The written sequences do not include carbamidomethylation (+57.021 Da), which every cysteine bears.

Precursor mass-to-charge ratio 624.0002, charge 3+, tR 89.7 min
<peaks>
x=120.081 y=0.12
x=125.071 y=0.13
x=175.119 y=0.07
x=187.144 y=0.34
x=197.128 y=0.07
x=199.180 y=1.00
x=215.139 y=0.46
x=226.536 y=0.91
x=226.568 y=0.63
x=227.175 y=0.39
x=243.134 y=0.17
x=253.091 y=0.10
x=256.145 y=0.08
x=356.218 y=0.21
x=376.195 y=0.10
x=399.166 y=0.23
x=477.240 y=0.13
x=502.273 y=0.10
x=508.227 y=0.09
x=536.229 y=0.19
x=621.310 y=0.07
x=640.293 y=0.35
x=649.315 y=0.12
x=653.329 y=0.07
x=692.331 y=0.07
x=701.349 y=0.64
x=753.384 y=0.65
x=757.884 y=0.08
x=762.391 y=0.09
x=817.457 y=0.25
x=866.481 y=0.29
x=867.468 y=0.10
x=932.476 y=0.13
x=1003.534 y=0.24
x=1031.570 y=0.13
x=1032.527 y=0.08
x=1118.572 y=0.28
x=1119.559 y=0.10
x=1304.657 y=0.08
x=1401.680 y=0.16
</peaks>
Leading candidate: LLELPWDHILYTGSGR, probability 99%
Mods: none; Mass error: +0.2 ppm; Explained intensity: 65%; Protein match: Aldehyde dehydrogenase (FOMPIDRAFT_1055749, S8F429); Position in protein: 184-199; Measured neutral mass: 1868.979 Da; Stretches of unproven order: G13-G15
Annotated peaks:
<peaks>
x=120.081 y=0.12 [?]
x=125.071 y=0.13 [?]
x=175.119 y=0.07 [y1]
x=187.144 y=0.34 [?]
x=197.128 y=0.07 [?]
x=199.180 y=1.00 [a2]
x=215.139 y=0.46 [internal LE-CO]
x=226.536 y=0.91 [?]
x=226.568 y=0.63 [?]
x=227.175 y=0.39 [b2]
x=243.134 y=0.17 [internal LE]
x=253.091 y=0.10 [internal DH]
x=256.145 y=0.08 [?]
x=356.218 y=0.21 [b3]
x=376.195 y=0.10 [y4]
x=399.166 y=0.23 [internal PWD]
x=477.240 y=0.13 [y5]
x=502.273 y=0.10 [y9++]
x=508.227 y=0.09 [?]
x=536.229 y=0.19 [internal PWDH]
x=621.310 y=0.07 [?]
x=640.293 y=0.35 [y6]
x=649.315 y=0.12 [?]
x=653.329 y=0.07 [?]
x=692.331 y=0.07 [y12-H2O++]
x=701.349 y=0.64 [y12++]
x=753.384 y=0.65 [y7]
x=757.884 y=0.08 [y13++]
x=762.391 y=0.09 [internal PWDHIL]
x=817.457 y=0.25 [?]
x=866.481 y=0.29 [y8]
x=867.468 y=0.10 [b7]
x=932.476 y=0.13 [?]
x=1003.534 y=0.24 [y9]
x=1031.570 y=0.13 [?]
x=1032.527 y=0.08 [?]
x=1118.572 y=0.28 [y10]
x=1119.559 y=0.10 [?]
x=1304.657 y=0.08 [y11]
x=1401.680 y=0.16 [y12]
</peaks>

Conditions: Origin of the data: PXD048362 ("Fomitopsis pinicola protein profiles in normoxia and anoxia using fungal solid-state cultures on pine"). The origin of the sample is Fomitopsis pinicola. The proteins underwent trypsin digestion. Tandem mass spectra were obtained on Orbitrap Exploris 480.